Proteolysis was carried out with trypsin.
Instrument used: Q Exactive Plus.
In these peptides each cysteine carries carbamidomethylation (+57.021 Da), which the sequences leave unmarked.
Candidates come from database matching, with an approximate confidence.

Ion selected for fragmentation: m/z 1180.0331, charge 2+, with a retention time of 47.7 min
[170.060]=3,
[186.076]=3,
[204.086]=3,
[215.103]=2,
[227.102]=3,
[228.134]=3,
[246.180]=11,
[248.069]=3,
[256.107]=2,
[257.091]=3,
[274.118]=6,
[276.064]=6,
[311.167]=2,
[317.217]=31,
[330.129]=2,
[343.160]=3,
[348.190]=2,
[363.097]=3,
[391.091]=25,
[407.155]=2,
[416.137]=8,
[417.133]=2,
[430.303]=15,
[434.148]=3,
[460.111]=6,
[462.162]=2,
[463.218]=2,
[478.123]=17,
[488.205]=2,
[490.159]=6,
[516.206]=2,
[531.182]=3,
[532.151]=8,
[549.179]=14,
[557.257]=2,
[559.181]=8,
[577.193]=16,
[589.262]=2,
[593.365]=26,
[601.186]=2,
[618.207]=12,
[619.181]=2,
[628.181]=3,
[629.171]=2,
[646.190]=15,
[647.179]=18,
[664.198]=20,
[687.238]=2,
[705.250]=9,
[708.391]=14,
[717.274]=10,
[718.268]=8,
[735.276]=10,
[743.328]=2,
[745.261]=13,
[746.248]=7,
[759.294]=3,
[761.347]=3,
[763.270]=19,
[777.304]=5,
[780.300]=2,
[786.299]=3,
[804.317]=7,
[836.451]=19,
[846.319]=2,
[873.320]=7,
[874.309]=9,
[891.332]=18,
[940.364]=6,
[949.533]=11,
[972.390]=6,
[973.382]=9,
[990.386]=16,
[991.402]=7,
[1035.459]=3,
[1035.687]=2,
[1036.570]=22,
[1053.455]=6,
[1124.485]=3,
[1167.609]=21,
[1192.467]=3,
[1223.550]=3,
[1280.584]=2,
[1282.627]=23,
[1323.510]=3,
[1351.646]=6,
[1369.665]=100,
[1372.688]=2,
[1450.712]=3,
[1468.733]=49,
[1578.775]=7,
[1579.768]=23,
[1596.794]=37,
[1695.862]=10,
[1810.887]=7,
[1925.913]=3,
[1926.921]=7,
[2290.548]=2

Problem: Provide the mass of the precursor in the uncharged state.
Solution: (m/z − 1.00728) × 2 = 2358.052 Da.

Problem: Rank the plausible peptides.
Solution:
#1 WSCDDVQVSDMSLQDYIAVK: 0.99

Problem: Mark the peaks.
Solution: 246.180 = y2, 317.217 = y3, 430.303 = y4, 593.365 = y5, 708.391 = y6, 836.451 = y7, 949.533 = y8, 1036.570 = y9, 1167.609 = y10, 1282.627 = y11, 1369.665 = y12, 1468.733 = y13, 1596.794 = y14, 1695.862 = y15, 1810.887 = y16, 1925.913 = y17, 274.118 = b2, 434.148 = b3, 549.179 = b4, 664.198 = b5, 763.270 = b6, 891.332 = b7, 1192.467 = b10, 1323.510 = b11, 1351.646 = y12-H2O, 1450.712 = y13-H2O, 1578.775 = y14-H2O, 1579.768 = y14-NH3, 256.107 = b2-H2O, 416.137 = b3-H2O, 646.190 = b5-H2O, 745.261 = b6-H2O, 873.320 = b7-H2O, 874.309 = b7-NH3, 972.390 = b8-H2O, 735.276 = a6, 215.103 = int. DV, 228.134 = int. VQ, 248.069 = int. SC, 276.064 = int. CD, 330.129 = int. DDV, 343.160 = int. DVQ, 348.190 = int. YIA, 363.097 = int. SCD, 391.091 = int. CDD, 407.155 = int. QDY, 463.218 = int. DYIA, 478.123 = int. SCDD, 490.159 = int. CDDV, 1926.921 = y17 isotope

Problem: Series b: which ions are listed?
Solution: b2, b3, b4, b5, b6, b7, b10 and b11.

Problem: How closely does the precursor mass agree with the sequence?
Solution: Computed m/z 1180.0327, giving +0.4 ppm error.

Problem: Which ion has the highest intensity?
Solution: m/z 1369.665 is identified as y12, representing the last 12 residues (SDMSLQDYIAVK), charge 1+.

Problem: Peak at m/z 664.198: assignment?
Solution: For m/z 664.198, the assignment is b5: the first 5 residues (WSCDD), charge 1+.